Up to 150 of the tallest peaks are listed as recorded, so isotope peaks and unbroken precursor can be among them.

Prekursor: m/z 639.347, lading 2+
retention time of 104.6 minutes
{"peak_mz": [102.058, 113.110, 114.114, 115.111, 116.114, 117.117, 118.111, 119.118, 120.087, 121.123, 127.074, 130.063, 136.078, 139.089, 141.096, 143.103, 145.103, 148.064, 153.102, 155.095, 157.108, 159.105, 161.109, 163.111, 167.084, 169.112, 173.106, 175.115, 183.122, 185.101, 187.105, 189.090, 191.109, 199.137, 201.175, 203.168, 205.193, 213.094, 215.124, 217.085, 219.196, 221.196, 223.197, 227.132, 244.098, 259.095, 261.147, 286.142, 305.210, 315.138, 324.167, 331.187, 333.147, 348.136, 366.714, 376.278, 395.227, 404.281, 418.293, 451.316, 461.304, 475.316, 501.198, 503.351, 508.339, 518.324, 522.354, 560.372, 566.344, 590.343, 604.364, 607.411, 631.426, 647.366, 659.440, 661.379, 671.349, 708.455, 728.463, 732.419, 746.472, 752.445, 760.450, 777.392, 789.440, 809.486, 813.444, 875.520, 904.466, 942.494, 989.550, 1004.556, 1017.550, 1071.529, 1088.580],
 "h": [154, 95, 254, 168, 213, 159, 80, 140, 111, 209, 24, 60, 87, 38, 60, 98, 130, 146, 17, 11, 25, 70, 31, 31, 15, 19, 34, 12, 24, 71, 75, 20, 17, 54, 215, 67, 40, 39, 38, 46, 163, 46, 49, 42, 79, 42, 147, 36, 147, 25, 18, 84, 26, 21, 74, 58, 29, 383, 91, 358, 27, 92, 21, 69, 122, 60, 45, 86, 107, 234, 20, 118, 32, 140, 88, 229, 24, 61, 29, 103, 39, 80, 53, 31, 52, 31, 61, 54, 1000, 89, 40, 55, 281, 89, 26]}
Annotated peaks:
y2 +LE 261.147
b1 +[iTRAQ8plex]-V 404.281
b2 +A 475.316
b3 +D 590.343
b4 +A 661.379
b5 +A 732.419
b6 +G 789.440
b7 +D 904.466
b8 +L 1017.550
a8 989.550
int(GDL) 286.142
tag ion 305.210
reporter 113.110
reporter 114.114
reporter 115.111
reporter 116.114
reporter 117.117
reporter 118.111
reporter 119.118
Match: [iTRAQ8plex]-VADAAGDLLE - 99%
PTMs: an iTRAQ 8-plex tag on the N-terminus
Formula: C48[13C]7H92N13[15N]O20
Monoisotopic mass: 1276.6818 Da
Share of listed intensity explained: 44%
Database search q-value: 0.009
Precursor neutral mass: 1276.679 Da
Termini: one end was not made by the enzyme
Order not fixed by the main ion series: L9-E10

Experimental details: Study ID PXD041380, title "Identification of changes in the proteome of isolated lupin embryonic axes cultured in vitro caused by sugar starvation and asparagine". The study covers Lupinus albus and Lupinus mutabilis. Experimental condition: material: embryonic axes; time: 96 h in vitro culture; medium: Heller medium. Enzyme: trypsin. Mass spectrometer: Q Exactive.